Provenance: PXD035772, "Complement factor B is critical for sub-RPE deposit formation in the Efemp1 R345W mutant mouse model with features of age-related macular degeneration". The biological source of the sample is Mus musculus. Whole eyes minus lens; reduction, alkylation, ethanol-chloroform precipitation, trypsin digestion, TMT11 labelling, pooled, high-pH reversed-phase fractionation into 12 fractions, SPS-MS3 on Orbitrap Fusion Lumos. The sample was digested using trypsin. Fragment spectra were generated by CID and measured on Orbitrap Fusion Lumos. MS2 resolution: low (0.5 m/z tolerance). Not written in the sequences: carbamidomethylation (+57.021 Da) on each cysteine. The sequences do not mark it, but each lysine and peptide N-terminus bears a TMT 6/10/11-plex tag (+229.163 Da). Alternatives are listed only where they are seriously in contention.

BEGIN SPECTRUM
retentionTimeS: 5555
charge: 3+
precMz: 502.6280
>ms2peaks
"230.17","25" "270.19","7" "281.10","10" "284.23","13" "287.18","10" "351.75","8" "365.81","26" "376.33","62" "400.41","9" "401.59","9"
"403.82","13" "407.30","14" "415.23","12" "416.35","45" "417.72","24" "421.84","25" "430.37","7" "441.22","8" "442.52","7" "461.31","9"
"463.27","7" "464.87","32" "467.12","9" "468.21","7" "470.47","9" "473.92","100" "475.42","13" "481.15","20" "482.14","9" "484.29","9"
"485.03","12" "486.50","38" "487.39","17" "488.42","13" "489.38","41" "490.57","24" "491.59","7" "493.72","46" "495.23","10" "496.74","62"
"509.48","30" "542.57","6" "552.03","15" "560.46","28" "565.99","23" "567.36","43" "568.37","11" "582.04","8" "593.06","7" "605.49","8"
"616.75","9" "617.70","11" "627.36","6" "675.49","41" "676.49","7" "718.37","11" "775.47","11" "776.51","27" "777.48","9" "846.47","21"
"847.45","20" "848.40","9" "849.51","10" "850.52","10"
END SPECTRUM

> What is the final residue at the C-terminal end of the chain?
K (lysine).

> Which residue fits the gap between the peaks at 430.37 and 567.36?
Measured gap 136.99 versus residue mass 137.06: a match to histidine (H).

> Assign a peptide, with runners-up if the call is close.
LSHYTDAIK
Match probability: 0.99

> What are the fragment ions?
284.23 is b3++, 365.81 is b4++, 376.33 is y1+, 407.30 is b5-H2O++, 416.35 is b5++, 430.37 is b2+, 464.87 is b6-H2O++, 470.47 is y6++, 473.92 is b6++, 489.38 is y2+, 496.74 is prec-H2O+++, 509.48 is b7++, 560.46 is y3+, 565.99 is b8++, 567.36 is b3+, 568.37 is b3+ 13C, 675.49 is y4+, 676.49 is y4+ 13C, 776.51 is y5+, 777.48 is y5+ 13C